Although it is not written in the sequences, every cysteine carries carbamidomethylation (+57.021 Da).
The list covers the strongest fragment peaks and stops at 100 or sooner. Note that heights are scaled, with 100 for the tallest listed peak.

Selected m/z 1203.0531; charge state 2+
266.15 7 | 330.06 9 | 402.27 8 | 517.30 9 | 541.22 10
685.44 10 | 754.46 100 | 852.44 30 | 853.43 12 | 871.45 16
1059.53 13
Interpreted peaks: 402.27 is y4 | 517.30 is y5 | 871.45 is y9 | 1059.53 is y11 | 853.43 is y9-H2O | 541.22 is b6-NH3
Best candidate: DALNSGSAGTEDEVSTPAADDAIAK, probability 60%
Precursor neutral mass: 2404.092 Da

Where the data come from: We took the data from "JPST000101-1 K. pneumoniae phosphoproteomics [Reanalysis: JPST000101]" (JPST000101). The origin of the sample is Klebsiella pneumoniae. Sample details: extract: phosphopeptide enrichment. Protein cleavage by trypsin. The data come from TripleTOF 5600.